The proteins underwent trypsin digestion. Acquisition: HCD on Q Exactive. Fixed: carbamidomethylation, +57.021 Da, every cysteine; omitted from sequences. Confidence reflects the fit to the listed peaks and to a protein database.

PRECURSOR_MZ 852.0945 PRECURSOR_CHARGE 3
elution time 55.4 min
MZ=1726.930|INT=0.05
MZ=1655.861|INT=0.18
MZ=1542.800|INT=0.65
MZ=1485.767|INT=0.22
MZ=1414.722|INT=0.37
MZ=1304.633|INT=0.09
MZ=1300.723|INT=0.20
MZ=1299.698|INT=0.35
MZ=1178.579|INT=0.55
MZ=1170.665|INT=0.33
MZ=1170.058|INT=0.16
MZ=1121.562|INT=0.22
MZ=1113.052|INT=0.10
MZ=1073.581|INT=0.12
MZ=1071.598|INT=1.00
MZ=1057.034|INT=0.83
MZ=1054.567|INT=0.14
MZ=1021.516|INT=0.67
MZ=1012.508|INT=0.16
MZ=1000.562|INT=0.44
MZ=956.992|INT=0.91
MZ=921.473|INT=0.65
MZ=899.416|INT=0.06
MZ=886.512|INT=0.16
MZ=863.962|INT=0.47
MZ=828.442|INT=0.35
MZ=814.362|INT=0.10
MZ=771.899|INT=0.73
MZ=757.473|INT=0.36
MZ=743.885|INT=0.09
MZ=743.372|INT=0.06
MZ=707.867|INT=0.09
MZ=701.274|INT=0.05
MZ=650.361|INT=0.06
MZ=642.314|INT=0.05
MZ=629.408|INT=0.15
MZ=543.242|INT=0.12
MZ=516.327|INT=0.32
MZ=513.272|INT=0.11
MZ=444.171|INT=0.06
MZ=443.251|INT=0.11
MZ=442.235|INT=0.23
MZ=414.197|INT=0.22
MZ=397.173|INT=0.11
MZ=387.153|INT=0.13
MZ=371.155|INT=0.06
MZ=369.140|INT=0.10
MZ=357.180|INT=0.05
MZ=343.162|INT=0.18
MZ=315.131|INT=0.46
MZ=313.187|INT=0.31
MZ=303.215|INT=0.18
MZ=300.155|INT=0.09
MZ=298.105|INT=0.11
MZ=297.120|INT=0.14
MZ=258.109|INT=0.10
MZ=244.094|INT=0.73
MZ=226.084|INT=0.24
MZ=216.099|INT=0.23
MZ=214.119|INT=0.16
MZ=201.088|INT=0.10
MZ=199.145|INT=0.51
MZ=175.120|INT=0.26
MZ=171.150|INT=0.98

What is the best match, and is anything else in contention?
VVNEAEADALGADEVANEQINVKR
Probability: 0.99

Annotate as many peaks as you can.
{"y1": 175.120, "y2": 303.215, "y4": 516.327, "y5": 629.408, "y6": 757.473, "y7": 886.512, "y8": 1000.562, "y9": 1071.598, "y10": 1170.665, "y11": 1299.698, "y11²⁺": 650.361, "y12": 1414.722, "y12²⁺": 707.867, "y13": 1485.767, "y14": 1542.800, "y14²⁺": 771.899, "y15": 1655.861, "y15²⁺": 828.442, "y16": 1726.930, "y16²⁺": 863.962, "y17²⁺": 921.473, "y18²⁺": 956.992, "y19²⁺": 1021.516, "y20²⁺": 1057.034, "y21²⁺": 1121.562, "y22²⁺": 1178.579, "b2": 199.145, "b3": 313.187, "b4": 442.235, "b5": 513.272, "b6": 642.314, "b9": 899.416, "b10": 1012.508, "y9-NH3": 1054.567, "y21-NH3²⁺": 1113.052, "y22-NH3²⁺": 1170.058, "a2": 171.150, "int EA": 201.088, "int VN": 214.119, "int NE-CO": 216.099, "int NE-H2O": 226.084, "int NE": 244.094, "int EQ": 258.109, "int NEA-H2O": 297.120, "int DAL": 300.155, "int NEA": 315.131, "int VNE": 343.162, "int DALG": 357.180, "int AEAD": 387.153, "int VNEA": 414.197, "int NEAE": 444.171}

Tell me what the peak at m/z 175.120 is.
The identity of the m/z 175.120 peak is y1: the last residue (R), charge 1+.